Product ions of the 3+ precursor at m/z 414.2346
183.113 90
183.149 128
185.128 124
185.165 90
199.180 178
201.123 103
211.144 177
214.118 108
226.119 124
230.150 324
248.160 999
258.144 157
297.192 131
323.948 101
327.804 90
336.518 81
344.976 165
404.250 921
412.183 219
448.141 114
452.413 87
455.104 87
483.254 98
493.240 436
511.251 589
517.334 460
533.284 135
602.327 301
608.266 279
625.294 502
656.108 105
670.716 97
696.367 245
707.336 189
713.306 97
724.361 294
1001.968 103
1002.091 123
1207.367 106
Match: [-18.0106]-EGDKVNVLGVTK
Certainty: likely, 70%
Other candidates: anything else, long shot, 30%
Fragment assignments: {"y2": 248.160, "y4": 404.250, "b5": 511.251, "b6": 625.294, "y5": 517.334, "b5-H2O": 493.240, "y2-H2O": 230.150, "b7": 724.361, "b6-NH3": 608.266, "a7": 696.367, "b4": 412.183, "b7-NH3": 707.336, "int GVT": 258.144, "int VN": 214.118, "int VT": 201.123, "a5": 483.254, "int VT-H2O": 183.113}

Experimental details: The sample was sourced from Chlorobaculum tepidum TLS. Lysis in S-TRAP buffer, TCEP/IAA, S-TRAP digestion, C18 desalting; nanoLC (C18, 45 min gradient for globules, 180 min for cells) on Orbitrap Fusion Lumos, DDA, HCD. Sample details: material: whole cell lysate; time: 40 hours post incubation. Proteins were proteolysed with trypsin. The method of fragmentation was HCD.